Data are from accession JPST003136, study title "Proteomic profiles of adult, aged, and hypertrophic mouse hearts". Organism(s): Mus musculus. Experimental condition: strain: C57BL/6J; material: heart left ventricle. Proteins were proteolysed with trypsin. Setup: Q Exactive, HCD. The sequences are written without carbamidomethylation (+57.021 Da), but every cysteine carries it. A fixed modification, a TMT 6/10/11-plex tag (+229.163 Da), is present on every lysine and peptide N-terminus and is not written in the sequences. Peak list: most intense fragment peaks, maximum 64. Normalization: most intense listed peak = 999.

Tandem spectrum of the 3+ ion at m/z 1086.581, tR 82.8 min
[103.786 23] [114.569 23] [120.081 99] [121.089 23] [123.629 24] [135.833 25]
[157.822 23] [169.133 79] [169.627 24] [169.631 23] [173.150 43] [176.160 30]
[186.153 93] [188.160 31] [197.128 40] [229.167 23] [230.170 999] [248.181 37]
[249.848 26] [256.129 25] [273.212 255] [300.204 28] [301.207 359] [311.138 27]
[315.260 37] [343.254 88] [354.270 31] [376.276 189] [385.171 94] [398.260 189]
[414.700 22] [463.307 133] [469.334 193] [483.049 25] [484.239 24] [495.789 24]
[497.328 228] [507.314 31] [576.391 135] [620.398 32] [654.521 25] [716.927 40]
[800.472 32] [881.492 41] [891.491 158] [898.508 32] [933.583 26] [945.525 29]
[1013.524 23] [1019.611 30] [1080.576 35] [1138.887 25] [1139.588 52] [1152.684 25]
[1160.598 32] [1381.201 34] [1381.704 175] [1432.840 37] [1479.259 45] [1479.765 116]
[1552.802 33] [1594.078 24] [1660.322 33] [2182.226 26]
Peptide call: APVPTGEVYFADSFDRGSLSGWILSK
Estimated probability: 90%
Mods: only the fixed ones
Elemental formula: C145[13C]8H231N33[15N]2O43
Bond coverage: 11 of 25
From protein: Calnexin (Canx, P35564)
Species: Mus musculus
Stretches of unproven order: P4-E7, Y9-D12, S13-D15, R16-L19, S20-I23
Annotated peaks:
- imm(F), 120.081
- PV-CO internal, 169.133
- PV internal, 197.128
- cleaved tag, 230.170
- PTG internal, 256.129
- a1, 273.212
- b1, 301.207
- YF internal, 311.138
- y1, 376.276
- PTGE internal, 385.171
- b2, 398.260
- y2, 463.307
- a3, 469.334
- PTGEV internal, 484.239
- b3, 497.328
- y3, 576.391
- y11++, 716.927
- b7, 881.492
- y14++, 891.491
- y7, 1019.611
- p-H2O+++, 1080.576
- y18++, 1139.588
- y23++, 1381.201
- y11, 1432.840
- y25++, 1479.259
- y25++ 13C, 1479.765